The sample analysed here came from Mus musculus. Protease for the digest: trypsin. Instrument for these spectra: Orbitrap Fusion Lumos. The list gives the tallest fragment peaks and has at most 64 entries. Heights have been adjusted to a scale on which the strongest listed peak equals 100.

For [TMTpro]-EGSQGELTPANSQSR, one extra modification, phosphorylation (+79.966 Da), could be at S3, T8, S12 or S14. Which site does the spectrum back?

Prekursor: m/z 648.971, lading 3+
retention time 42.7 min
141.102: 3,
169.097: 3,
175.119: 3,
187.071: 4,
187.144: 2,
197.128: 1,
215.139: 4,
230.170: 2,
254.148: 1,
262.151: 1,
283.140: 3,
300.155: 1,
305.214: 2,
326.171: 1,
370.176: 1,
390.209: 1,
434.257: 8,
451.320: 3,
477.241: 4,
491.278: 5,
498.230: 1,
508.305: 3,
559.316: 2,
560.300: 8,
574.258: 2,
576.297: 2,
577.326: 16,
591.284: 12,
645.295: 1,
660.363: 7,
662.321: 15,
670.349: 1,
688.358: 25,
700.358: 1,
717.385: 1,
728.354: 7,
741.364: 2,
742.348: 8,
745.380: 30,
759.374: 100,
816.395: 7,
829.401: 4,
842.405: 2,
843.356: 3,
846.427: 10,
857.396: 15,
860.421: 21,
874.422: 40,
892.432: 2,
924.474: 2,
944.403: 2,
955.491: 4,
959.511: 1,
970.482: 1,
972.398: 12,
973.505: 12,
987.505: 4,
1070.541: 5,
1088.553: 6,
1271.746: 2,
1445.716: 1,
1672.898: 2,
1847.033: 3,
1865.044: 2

S3 carries the modification: [TMTpro]-EGS[Phospho]QGELTPANSQSR. y8 at 860.421, b6 at 972.398 and y9 at 973.505 will fit S3 but will not fit T8. Evidence: y6 at 662.321, y7 at 759.374 and y8 at 860.421. Fits S3. Does not fit S12. y6 at 662.321, y7 at 759.374 and y8 at 860.421: consistent with S3, not with S14.

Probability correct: 0.99
Peak identities: {"int PA-28": 141.10, "int PA": 169.10, "y1": 175.12, "int GE": 187.07, "int LT-28": 187.14, "int LT-18": 197.13, "int LT": 215.14, "y2": 262.15, "int PAN": 283.14, "int GEL": 300.16, "tag ion": 305.21, "y3": 390.21, "b1": 434.26, "y4": 477.24, "b2": 491.28, "int PANSQ": 498.23, "b3-98": 560.30, "y5-17": 574.26, "y5": 591.28, "y6-17": 645.30, "y6": 662.32, "b4-98": 688.36, "y7-18": 741.36, "y7-17": 742.35, "b5-98": 745.38, "y7": 759.37, "y8-18": 842.41, "b5": 843.36, "y8": 860.42, "b6-98": 874.42, "a6": 944.40, "y9-18": 955.49, "b6": 972.40, "y9": 973.51, "b7-98": 987.51, "b8-98": 1088.55}